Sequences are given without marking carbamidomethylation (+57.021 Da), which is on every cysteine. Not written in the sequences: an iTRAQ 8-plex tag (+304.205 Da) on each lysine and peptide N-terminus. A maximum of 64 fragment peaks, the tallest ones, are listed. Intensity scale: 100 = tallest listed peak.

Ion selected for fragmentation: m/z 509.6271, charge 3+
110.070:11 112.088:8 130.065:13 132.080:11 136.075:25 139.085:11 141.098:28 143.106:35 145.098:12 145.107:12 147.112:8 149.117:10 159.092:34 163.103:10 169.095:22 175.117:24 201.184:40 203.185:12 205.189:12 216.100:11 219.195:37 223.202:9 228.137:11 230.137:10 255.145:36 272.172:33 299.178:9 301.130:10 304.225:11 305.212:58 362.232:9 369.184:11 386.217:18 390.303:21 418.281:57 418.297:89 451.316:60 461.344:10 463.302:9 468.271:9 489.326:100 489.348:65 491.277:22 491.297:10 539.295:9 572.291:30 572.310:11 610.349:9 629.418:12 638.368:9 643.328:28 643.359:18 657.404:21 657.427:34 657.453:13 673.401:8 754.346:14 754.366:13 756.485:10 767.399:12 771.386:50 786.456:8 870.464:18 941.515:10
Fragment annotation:
175.12: y1 +R
272.17: y2 +P
386.22: y3 +N
572.29: y4 +W
643.33: y5 +A
771.39: y6 +Q
870.46: y7 +V
418.30: b1 +I
489.33: b2 +A
657.43: b4 +PA
756.49: b5 +V
255.15: y2-NH3
369.18: y3-NH3
754.37: y6-NH3
390.30: a1
461.34: a2
112.09: immonium R-NH3
159.09: immonium W
305.21: intact tag
Peptide call: IAPAVQAWNPR
Chance of being right: 0.99
Mods: only the fixed ones
Elemental formula: C63[13C]7H111N20[15N]O17
Mass error: -5.1 ppm
Matched intensity: 45%
From protein: Adenosine deaminase RNA specific (ADAR, A0ABI7YZ95)
Location: 194-204
Species: Felis catus
Order not shown by the fragments: P3-A4

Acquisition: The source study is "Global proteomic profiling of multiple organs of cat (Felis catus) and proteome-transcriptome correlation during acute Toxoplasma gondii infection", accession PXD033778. Sample species: Felis catus. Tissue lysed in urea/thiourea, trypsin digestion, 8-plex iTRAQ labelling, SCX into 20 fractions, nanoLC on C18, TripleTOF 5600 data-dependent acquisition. Protease: trypsin. Run on TripleTOF 5600.